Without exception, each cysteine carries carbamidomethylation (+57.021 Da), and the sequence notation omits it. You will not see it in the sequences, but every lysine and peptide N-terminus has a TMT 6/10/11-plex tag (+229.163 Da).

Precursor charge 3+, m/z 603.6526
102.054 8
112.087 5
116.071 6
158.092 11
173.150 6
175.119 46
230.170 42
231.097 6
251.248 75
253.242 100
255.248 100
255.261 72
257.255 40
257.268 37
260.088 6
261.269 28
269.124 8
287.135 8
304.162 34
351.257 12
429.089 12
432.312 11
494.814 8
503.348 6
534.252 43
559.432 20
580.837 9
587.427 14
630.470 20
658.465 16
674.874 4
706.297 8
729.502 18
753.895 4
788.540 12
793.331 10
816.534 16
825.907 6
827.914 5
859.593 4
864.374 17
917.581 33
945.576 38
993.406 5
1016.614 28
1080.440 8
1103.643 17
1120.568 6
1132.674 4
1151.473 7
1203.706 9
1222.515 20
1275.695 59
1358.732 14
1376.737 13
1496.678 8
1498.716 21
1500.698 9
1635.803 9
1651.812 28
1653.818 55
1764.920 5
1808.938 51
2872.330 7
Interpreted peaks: 102.054 is imm. E; 112.087 is imm. R-NH3; 158.092 is y1-NH3; 175.119 is y1; 230.170 is tag ion; 260.088 is internal SGD; 287.135 is y2-NH3; 304.162 is y2; 534.252 is y4; 559.432 is a1; 580.837 is b8++; 587.427 is b1; 630.470 is a2; 658.465 is b2; 706.297 is y6; 729.502 is b3; 788.540 is a4; 793.331 is y7; 816.534 is b4; 864.374 is y8; 917.581 is a5; 945.576 is b5; 993.406 is y9; 1016.614 is b6; 1080.440 is y10; 1103.643 is b7; 1151.473 is y11; 1222.515 is y12; 1275.695 is b9; 1358.732 is b10-H2O; 1376.737 is b10; 1808.938 is p
Sequences that fit:
  KAASEASGDTEER (99%)
Modified residues: only the fixed ones
Molecular formula: C68[13C]8H127N19[15N]2O29
Precursor mass error: +2.3 ppm
Explained intensity: 48%
Bond coverage: 12 of 12
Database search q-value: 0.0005
Species: Cyprinodon variegatus

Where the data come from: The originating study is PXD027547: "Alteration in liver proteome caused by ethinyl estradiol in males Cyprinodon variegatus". Species of origin: Cyprinodon variegatus. The sample: run type: fraction series; material: liver; sex: male; TMT mix: 5 ethinyl estradiol 100 ng/L pools and 5 solvent control (DMSO) pools; time: 7 days exposure. Proteolytic enzyme: trypsin. Source instrument: LTQ Orbitrap Elite.